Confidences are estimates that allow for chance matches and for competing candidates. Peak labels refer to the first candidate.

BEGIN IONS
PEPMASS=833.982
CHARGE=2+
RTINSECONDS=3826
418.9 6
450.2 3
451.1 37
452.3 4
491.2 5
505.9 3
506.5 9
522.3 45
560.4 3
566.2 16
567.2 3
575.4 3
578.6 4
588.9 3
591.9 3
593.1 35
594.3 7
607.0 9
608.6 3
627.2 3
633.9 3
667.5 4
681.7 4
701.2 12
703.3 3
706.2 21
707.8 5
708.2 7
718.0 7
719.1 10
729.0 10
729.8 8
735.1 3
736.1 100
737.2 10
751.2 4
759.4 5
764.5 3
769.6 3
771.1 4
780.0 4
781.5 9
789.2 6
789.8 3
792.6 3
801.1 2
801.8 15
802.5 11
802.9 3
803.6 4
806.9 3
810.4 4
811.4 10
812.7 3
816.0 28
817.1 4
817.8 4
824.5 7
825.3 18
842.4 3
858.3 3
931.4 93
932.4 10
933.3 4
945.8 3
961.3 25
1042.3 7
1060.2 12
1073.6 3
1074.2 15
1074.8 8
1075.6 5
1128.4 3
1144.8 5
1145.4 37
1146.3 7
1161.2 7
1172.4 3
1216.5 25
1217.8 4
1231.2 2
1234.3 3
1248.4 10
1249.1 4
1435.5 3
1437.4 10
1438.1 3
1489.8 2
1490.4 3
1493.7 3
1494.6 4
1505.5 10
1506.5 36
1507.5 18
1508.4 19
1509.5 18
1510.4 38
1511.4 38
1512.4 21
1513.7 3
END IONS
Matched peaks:
mz,ion
451.1,y1 +K[TMTpro]
522.3,y2 +A
593.1,y3 +A
706.2,y4 +L
931.4,y6 +PQ
1060.2,y7 +E
1248.4,y9 +ST
505.9,b2 +[TMTpro]-NS
607.0,b3 +T
736.1,b4 +E
961.3,b6 +PQ
1074.2,b7 +L
1145.4,b8 +A
1216.5,b9 +A
1042.3,y7-H2O
719.1,b4-NH3
1128.4,b8-NH3
708.2,a4
452.3,y1 isotope
594.3,y3 isotope
737.2,b4 isotope
932.4,y6 isotope
1146.3,b8 isotope
Peptide matches:
1) [TMTpro]-NSTEPQLAAK[TMTpro] (0.99)
Modifications: a TMTpro tag on the N-terminus and a TMTpro tag on K10
Molecular formula: C60[13C]14H125N15[15N]4O23
Organism: Bacillus phage
Observed mass: 1665.949 Da
Residues the ladder does not order: P5-Q6

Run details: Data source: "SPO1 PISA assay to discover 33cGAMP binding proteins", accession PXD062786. Organism(s): Bacillus phage SPO1. Conditions of this sample: material: phage-infected cell lysate; extract: soluble protein after heat treatment (PISA); multiplexed conditions: buffer control, 3′3′-cGAMP 200 µM, 3′3′-cGG 200 µM; heat gradient 48–58 °C. Digested with trypsin. The instrument was Orbitrap Eclipse, and the fragmentation method was CID. Fragment m/z values are accurate only to about 0.5.